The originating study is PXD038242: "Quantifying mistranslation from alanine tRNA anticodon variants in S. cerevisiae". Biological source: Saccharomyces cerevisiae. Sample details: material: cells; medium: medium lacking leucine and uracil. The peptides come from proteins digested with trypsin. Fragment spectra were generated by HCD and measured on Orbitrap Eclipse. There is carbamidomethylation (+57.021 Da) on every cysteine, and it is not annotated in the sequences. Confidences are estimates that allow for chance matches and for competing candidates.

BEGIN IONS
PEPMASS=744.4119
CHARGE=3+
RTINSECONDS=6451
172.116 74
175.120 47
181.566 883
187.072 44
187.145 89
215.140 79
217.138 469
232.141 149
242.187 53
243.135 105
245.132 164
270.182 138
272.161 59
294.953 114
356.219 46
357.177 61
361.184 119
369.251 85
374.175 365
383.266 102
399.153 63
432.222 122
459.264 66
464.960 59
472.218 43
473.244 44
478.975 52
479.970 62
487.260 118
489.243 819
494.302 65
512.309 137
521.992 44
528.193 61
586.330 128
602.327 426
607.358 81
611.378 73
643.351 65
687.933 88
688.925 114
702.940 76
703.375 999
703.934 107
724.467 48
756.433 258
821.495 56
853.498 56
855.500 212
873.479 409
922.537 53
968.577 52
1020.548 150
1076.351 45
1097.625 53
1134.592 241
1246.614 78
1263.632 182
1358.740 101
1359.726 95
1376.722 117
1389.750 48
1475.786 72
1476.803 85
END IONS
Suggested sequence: MIEIVK[Acetyl]VLENFK[Acetyl]TLGAEGR
Confidence: 90%
Modified residues: acetylation on K6 and acetylation on K12
Formula: C100H167N25O30S
Monoisotopic mass: 2230.2031 Da
Error: +4.8 ppm
Share of listed intensity explained: 72%
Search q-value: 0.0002
Source protein: 25S rRNA (cytosine(2870)-C(5))-methyltransferase (NOP2, P40991)
Location: 204-222
Precursor neutral mass: 2230.214 Da
Annotated peaks:
175.120,y(1)
187.072,internal-EG
187.145,internal-TL-CO
215.140,internal-TL
217.138,a(2)
232.141,y(2)
242.187,internal-VK[Acetyl]-CO
243.135,internal-IE
245.132,b(2)
270.182,internal-VK[Acetyl]
272.161,internal-K[Acetyl]T
356.219,internal-IEI
357.177,internal-LEN
361.184,y(3)
369.251,internal-VK[Acetyl]V
374.175,b(3)
383.266,internal-IVK[Acetyl]
432.222,y(4)
459.264,a(4)
472.218,y(5)-NH3
487.260,b(4)
489.243,y(5)
512.309,internal-EIVK[Acetyl]
586.330,b(5)
602.327,y(6)
703.375,y(7)
756.433,b(6)
855.500,b(7)
873.479,y(8)
1020.548,y(9)
1097.625,b(9)
1134.592,y(10)
1246.614,y(11)-NH3
1263.632,y(11)
1358.740,b(11)
1376.722,y(12)
1475.786,y(13)